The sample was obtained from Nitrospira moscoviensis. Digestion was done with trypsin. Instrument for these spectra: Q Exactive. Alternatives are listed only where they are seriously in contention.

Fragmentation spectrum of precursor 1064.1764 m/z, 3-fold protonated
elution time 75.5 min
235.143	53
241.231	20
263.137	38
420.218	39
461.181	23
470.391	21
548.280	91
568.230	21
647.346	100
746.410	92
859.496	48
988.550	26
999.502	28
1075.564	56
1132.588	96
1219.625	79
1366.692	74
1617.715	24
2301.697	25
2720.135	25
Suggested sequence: YVWSATKPEGTLTEGGM[+15.9949]FSGSEIVVQSGTR
Posterior probability: 90%
Mods: oxidation on M17 | Precursor error: -6.7 ppm | Bond coverage: 11 of 29 | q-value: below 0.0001 | Species: Nitrospira moscoviensis | Observed mass: 3189.507 Da | Order not shown by the fragments: Y1-V2, W3-M17, S27-R30
Peak labels: 647.346 is y6, 1132.588 is y11, 746.410 is y7, 548.280 is y5, 1219.625 is y12, 1366.692 is y13, 1075.564 is y10, 235.143 is a2, 859.496 is y8, 420.218 is y4, 263.137 is b2, 988.550 is y9